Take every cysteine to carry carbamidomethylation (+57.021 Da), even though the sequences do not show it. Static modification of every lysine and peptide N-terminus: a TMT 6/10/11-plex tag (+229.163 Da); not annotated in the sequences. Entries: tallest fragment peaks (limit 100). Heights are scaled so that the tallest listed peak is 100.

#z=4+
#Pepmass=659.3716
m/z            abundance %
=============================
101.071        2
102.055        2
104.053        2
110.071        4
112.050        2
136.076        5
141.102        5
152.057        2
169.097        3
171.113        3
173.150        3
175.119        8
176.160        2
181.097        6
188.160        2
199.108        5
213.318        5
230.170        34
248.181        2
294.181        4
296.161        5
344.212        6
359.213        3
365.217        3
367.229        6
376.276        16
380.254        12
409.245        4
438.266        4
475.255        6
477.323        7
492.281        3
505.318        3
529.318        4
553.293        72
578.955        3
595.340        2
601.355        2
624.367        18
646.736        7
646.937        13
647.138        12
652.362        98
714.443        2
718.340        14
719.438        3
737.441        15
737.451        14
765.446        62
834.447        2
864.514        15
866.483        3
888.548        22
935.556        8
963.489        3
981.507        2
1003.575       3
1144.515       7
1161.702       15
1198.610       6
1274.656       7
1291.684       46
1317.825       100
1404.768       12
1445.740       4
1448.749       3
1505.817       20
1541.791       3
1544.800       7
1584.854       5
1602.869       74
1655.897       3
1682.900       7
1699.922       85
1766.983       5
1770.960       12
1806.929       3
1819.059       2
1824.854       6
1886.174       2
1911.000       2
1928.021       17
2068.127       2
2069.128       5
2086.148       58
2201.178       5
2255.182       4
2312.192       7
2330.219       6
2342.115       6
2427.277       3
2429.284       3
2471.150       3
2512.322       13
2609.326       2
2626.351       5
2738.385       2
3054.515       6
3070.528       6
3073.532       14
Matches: {"HADVIVAPPTLPGRDEPYTK": 0.99}
Molecular formula: C114[13C]8H194N28[15N]2O34
Matched intensity: 58%
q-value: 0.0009
Peaks accounted for: 376.276 y1+; 477.323 y2+; 737.441 y4+; 866.483 y5+; 981.507 y6+; 1291.684 y9+; 1404.768 y10+; 1505.817 y11+; 1602.869 y12+; 1699.922 y13+; 1770.960 y14+; 367.229 b1+; 438.266 b2+; 553.293 b3+; 652.362 b4+; 765.446 b5+; 864.514 b6+; 935.556 b7+; 1274.656 y9-NH3+; 1584.854 y12-H2O+; 1682.900 y13-NH3+; 624.367 a4+; 737.451 a5+; 141.102 int. AP-CO; 169.097 int. AP; 171.113 int. VA; 181.097 int. PT-H2O; 199.108 int. PT; 296.161 int. PPT; 365.217 int. VAPP; 409.245 int. PPTL; 102.055 E immonium; 110.071 H immonium; 136.076 Y immonium; 230.170 intact tag

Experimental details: Sample source (organism): Homo sapiens. Experimental condition: material: esophageal biopsy; multiplexed: Barrett's esophagus, paired adjacent normal and non-Barrett's control biopsies. The proteins were cleaved with trypsin. The spectra were recorded on Q Exactive HF-X. These are deconvoluted peaks, so an ion of higher charge, the precursor included, can appear at its 1+ m/z.